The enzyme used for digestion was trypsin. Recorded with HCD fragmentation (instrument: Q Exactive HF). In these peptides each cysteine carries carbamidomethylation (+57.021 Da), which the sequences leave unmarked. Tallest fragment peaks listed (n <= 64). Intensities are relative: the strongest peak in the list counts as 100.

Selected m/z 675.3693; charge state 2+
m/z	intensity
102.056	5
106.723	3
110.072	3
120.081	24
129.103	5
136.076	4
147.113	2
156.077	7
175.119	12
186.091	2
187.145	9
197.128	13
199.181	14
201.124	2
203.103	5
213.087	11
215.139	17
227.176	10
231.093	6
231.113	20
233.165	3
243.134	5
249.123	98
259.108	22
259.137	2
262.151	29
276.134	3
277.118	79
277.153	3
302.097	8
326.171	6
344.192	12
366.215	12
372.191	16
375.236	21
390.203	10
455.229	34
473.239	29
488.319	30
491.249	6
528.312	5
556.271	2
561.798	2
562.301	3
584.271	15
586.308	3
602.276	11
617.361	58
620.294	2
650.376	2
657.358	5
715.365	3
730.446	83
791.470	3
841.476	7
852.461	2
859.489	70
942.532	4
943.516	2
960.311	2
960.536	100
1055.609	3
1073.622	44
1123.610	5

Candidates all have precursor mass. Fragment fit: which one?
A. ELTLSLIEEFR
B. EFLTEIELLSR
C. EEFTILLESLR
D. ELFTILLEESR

Result: B, EFLTEIELLSR. Matching the b and y ions to the spectrum gives 2 for A, 13 for B, 5 for C and 7 for D.

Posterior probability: 0.99
Fragment annotation:
960.536: y8
249.123: a2
730.446: y6
277.118: b2
859.489: y7
617.361: y5
1073.622: y9
488.319: y4
262.151: y2
473.239: b4-H2O
120.081: F immonium
259.108: b2-H2O
375.236: y3
215.139: int(LT)
372.191: b3-H2O
199.181: int(LL-CO)
197.128: int(LT-H2O)
175.119: y1
390.203: b3
227.176: int(LL)
187.145: int(LT-CO)
841.476: y7-H2O
491.249: b4
243.134: int(EI)
102.056: a1
528.312: y9-H2O++
942.532: y8-H2O
715.365: b6-H2O
1055.609: y9-H2O
943.516: y8-NH3
620.294: b5
201.124: int(LS)